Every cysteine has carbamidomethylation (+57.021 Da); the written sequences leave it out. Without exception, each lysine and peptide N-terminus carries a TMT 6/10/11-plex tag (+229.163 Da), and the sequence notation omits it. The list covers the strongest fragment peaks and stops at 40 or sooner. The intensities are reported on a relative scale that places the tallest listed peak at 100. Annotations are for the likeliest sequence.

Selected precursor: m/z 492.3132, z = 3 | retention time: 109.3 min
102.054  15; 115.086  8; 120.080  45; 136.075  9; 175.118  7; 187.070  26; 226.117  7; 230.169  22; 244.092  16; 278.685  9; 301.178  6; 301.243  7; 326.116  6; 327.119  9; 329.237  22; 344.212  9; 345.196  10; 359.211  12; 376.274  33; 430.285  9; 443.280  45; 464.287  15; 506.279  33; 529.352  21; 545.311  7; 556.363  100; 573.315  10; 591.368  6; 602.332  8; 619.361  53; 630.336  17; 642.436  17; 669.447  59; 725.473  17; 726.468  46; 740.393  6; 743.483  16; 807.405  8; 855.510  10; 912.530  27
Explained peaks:
y1	376.274
y3	619.361
b1	329.237
b2	430.285
b3	529.352
b4	642.436
b5	743.483
y3-NH3	602.332
y3-H2O^2+	301.178
b5-H2O	725.473
a1	301.243
whole tag	230.169
Call: VTVLTLQDK [99%]
Chemical formula: C61[13C]8H121N13[15N]2O19 | Calculated mass: 1473.9172 Da | Matched intensity: 29% | Cleavages seen: 7 of 8 | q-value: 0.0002 | Taxon: Felis catus | Residues whose order the peaks leave open: Q7-D8

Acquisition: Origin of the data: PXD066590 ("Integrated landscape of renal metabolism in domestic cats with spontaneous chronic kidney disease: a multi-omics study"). Organism of origin: Felis catus. Sample details: material: kidney cortex. The proteins underwent trypsin digestion. The instrument used was Orbitrap Fusion Lumos.